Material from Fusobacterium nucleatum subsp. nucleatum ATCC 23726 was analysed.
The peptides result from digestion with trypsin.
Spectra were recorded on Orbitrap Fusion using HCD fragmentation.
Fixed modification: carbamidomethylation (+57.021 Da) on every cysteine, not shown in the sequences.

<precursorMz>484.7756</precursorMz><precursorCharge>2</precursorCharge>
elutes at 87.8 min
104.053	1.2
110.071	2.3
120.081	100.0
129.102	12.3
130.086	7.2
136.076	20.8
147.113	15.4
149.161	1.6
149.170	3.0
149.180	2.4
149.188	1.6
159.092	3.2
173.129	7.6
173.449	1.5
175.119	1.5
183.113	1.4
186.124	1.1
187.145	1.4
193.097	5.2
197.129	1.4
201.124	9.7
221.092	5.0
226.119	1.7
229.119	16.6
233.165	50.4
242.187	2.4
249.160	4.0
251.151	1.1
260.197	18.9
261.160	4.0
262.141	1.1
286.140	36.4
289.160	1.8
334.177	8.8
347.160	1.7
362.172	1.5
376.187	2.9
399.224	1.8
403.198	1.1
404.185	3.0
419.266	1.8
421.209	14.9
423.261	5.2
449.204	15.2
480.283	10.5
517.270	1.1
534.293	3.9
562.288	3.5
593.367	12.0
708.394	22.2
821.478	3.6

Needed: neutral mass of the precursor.
967.537 Da. Working: subtract the proton mass 1.00728 from the m/z, then multiply by 2.

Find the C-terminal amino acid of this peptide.
The residue is lysine (K).

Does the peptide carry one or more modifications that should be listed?
Nope.

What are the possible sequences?
FIDLGYIK
Posterior probability: 99%

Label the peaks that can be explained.
147.113 = y1, 260.197 = y2, 423.261 = y3, 480.283 = y4, 593.367 = y5, 708.394 = y6, 821.478 = y7, 261.160 = b2, 376.187 = b3, 129.102 = y1-H2O, 130.086 = y1-NH3, 242.187 = y2-H2O, 233.165 = a2, 193.097 = int GY-CO, 201.124 = int ID-CO, 221.092 = int GY, 229.119 = int ID, 286.140 = int DLG, 334.177 = int LGY, 399.224 = int IDLG, 449.204 = int DLGY, 120.081 = imm. F, 136.076 = imm. Y

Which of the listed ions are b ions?
b2 and b3.

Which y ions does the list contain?
y1, y2, y3, y4, y5, y6 and y7.